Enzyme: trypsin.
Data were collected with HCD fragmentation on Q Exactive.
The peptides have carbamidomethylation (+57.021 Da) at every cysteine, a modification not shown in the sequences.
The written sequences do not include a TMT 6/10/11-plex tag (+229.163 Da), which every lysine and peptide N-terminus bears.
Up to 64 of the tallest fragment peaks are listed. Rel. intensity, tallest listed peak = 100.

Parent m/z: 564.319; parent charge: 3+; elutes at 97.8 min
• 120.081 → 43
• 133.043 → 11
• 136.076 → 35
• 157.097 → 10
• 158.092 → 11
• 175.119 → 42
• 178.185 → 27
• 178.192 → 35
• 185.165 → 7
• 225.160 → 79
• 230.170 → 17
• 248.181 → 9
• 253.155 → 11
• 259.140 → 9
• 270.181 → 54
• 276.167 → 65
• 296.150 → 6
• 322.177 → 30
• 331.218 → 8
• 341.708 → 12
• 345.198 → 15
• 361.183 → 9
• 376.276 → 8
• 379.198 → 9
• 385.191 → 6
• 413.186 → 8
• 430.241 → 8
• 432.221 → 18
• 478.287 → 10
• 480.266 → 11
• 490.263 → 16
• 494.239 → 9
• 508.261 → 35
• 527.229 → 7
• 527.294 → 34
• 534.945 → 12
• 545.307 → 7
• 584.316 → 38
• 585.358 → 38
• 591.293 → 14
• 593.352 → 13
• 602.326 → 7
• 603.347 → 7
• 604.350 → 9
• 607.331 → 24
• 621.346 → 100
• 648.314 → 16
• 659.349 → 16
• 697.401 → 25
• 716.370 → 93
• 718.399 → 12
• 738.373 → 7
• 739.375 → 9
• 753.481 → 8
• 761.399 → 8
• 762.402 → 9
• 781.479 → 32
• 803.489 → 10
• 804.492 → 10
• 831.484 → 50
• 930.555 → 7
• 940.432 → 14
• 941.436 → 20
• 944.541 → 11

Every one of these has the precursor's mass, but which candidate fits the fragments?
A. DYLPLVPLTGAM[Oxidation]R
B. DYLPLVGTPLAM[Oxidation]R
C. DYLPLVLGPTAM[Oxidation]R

C, sequence DYLPLVLGPTAM[Oxidation]R. Matching b and y ions: 8 for A, 8 for B and 12 for C.

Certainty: almost certain, 99%
Explained peaks: imm. Y = 136.076 | y1-NH3 = 158.092 | y1 = 175.119 | cleaved tag = 230.170 | internal-VLG = 270.181 | y5²⁺ = 296.150 | b1 = 345.198 | y4-CH4SO = 430.241 | a2 = 480.266 | y4 = 494.239 | b2 = 508.261 | y10-NH3²⁺ = 527.294 | y6-CH4SO = 584.316 | y5 = 591.293 | a3 = 593.352 | b3 = 621.346 | y6 = 648.314 | y7-CH4SO = 697.401 | b4 = 718.399 | y7 = 761.399 | a5 = 803.489 | a5 isotope = 804.492 | b5 = 831.484 | b6 = 930.555